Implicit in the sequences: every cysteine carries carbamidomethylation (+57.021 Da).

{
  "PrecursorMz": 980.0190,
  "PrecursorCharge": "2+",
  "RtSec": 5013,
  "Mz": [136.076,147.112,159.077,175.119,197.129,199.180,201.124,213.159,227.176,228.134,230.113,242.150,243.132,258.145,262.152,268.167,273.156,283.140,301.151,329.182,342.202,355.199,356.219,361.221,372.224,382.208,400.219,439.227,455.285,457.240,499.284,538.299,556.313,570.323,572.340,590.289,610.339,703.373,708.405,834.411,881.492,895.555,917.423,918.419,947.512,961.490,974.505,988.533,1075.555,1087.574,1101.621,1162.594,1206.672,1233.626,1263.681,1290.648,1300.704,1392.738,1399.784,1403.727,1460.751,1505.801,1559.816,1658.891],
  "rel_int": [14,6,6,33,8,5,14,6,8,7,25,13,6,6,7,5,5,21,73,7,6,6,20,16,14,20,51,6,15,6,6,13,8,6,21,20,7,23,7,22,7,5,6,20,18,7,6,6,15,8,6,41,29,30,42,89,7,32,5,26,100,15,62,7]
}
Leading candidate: SAAAVVGLGASQLMLNDVSR, very strong, 99%
Mods: none; Elemental formula: C82H143N25O28S; Precursor mass error: -1.1 ppm; Matched intensity: 66%; Bonds covered: 16 of 19; Residues the ladder does not order: S1-A2, Q12-L13, N16-D17
Explained peaks: 1460.751 y14; 1290.648 y12; 301.151 b4; 1559.816 y15; 400.219 b5; 1162.594 y10; 175.119 y1; 1233.626 y11; 1403.727 y13; 230.113 b3; 703.373 y6; 834.411 y7; 283.140 b4-H2O; 382.208 b5-H2O; 590.289 y5; 361.221 y3; 1075.555 y9; 372.224 a5; 242.150 internal QL; 538.299 b7-H2O; 556.313 b7; 262.152 y2; 329.182 internal SQL; 708.405 b9-H2O; 228.134 internal LN; 1658.891 y16; 499.284 b6; 159.077 b2; 273.156 a4

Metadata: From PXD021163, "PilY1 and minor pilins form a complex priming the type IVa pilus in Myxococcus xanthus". The sample was prepared from Myxococcus xanthus DK 1622. Peptides were generated by digestion with trypsin. Spectra were acquired on Q Exactive.